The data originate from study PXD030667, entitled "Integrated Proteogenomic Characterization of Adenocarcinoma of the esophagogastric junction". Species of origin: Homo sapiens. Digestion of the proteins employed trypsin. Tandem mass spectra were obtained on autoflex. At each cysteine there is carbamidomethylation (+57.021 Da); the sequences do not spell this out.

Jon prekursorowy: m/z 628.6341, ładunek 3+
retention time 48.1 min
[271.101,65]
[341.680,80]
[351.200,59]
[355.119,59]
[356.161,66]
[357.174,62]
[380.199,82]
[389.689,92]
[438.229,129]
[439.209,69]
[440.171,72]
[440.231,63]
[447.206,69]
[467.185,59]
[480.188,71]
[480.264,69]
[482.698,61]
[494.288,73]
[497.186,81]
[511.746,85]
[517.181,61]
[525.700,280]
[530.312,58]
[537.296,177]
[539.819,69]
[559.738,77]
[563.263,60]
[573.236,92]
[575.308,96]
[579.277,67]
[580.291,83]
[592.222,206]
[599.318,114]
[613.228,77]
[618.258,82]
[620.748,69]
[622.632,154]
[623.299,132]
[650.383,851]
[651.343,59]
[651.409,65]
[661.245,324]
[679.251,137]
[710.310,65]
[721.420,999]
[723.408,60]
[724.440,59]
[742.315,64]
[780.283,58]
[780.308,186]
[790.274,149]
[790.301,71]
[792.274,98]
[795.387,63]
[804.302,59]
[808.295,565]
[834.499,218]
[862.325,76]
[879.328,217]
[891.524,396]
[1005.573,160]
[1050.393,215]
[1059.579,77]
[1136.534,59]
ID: RS(ph)PGGGSEANGLALVSGFK
ID confidence: 99%
Modified residues: phosphorylation on S2; Elemental formula: C77H127N24O29P; Monoisotopic mass: 1882.8938 Da; Backbone bonds with an ion: 11 of 18; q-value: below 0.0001; Precursor neutral mass: 1882.880 Da; Residues the ladder does not order: R1-G6, G17-K19
Marked peaks: y3 351.20; b4-98 380.20; y4 438.23; b9^2 440.17; y10-18^2 494.29; b10^2 497.19; b11-17^2 517.18; b11^2 525.70; y5 537.30; b12-18^2 573.24; b6 592.22; prec-18^3 622.63; y6 650.38; b7-18 661.25; b7 679.25; b8-98 710.31; y7 721.42; b8-18 790.27; b8 808.30; y8 834.50; b9 879.33; y9 891.52; y10 1005.57; b11 1050.39; y11-17 1059.58; b13-98 1136.53